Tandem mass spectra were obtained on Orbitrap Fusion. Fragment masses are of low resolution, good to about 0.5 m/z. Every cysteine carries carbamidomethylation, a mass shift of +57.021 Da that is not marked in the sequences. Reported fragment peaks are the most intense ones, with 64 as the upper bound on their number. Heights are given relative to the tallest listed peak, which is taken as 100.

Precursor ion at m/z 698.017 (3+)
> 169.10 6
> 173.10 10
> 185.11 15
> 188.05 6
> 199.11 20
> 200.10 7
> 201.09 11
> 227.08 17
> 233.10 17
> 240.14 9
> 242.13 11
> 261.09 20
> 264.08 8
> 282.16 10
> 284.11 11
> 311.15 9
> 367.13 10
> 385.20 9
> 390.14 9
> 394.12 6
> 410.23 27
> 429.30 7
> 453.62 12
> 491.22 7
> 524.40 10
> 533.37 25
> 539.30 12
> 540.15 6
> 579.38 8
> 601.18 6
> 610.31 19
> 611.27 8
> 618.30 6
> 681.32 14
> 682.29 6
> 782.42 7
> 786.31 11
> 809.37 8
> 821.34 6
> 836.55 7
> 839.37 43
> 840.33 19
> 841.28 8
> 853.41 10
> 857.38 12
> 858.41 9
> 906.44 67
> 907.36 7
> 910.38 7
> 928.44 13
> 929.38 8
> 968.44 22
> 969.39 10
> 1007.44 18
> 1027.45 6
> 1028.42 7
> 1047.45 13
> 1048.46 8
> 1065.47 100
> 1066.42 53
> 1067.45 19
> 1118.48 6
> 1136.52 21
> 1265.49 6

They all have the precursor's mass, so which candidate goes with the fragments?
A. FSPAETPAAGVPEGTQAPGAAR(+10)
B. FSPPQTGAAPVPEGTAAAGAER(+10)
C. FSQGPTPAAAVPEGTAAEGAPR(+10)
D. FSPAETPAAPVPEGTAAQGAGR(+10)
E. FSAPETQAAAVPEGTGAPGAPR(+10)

FSQGPTPAAAVPEGTAAEGAPR(+10), option C. Per candidate, the matched b and y ions number 5 for A, 7 for B, 17 for C, 6 for D and 5 for E.

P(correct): 99%
Marked peaks: [(185.11, "y1"), (264.08, "y2-18"), (282.16, "y2"), (410.23, "y4"), (429.30, "b9^2+"), (524.40, "y11-18^2+"), (533.37, "y11^2+"), (539.30, "y5"), (601.18, "b6-17"), (610.31, "y6"), (611.27, "y6 isotope"), (681.32, "y7"), (682.29, "y7 isotope"), (782.42, "y8"), (786.31, "b8"), (821.34, "y9-18"), (839.37, "y9"), (857.38, "b9"), (910.38, "b10-18"), (928.44, "b10"), (968.44, "y10"), (969.39, "y10 isotope"), (1027.45, "b11"), (1047.45, "y11-18"), (1048.46, "y11-18 isotope"), (1065.47, "y11"), (1066.42, "y11 isotope")]